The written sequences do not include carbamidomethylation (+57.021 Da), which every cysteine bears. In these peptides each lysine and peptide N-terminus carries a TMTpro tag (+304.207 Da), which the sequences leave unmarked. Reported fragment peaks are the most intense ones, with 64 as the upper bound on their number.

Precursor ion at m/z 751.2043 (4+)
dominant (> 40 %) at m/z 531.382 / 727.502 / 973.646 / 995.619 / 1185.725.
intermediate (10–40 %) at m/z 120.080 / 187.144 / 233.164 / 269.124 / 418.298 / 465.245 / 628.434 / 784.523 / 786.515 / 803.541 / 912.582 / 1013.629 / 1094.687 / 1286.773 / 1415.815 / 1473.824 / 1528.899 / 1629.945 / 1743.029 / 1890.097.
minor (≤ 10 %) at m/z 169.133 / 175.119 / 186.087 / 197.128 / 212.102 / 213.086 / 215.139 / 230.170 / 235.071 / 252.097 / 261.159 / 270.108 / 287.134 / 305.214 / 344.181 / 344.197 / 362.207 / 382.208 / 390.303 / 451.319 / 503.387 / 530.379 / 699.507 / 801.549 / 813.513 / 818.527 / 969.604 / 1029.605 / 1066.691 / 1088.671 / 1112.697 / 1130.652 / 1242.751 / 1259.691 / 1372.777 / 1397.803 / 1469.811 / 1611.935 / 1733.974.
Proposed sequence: LLPVGQTVFITIETPDGIPVKR (confidence 99%)
PTMs: only the fixed ones | Molecular formula: C127[13C]14H235N29[15N]4O37 | Backbone bonds with an ion: 18 of 21 | Neutral mass: 3000.788 Da | Residues the ladder does not order: G17-I18, P19-K21
Explained peaks: 120.080 Imm-F; 169.133 int PV-28; 175.119 y1; 186.087 int GQ; 187.144 int IT-28; 197.128 int PV; 213.086 int PD; 215.139 int IT; 233.164 int FI-28; 261.159 int FI; 269.124 int GQT-18; 270.108 int PDG; 287.134 int GQT; 305.214 cleaved tag; 344.181 int TIE; 344.197 int FIT-18; 362.207 int FIT; 382.208 int PVGQ; 390.303 a1; 418.298 b1; 503.387 a2; 531.382 b2; 628.434 b3; 699.507 a4; 727.502 b4; 784.523 b5; 786.515 y4-17; 803.541 y4; 912.582 b6; 973.646 y6; 995.619 b7-18; 1013.629 b7; 1088.671 y7; 1094.687 b8-18; 1112.697 b8; 1185.725 y8; 1286.773 y9; 1397.803 y10-18; 1415.815 y10; 1528.899 y11; 1611.935 y12-18; 1629.945 y12; 1743.029 y13; 1890.097 y14

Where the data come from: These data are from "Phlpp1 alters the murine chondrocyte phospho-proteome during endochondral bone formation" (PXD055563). Sample origin: Mus musculus. Experimental condition: material: chondrocytes; extract: total protein (unenriched); fraction: 09. Protease for the digest: trypsin. Which instrument? Orbitrap Fusion Lumos.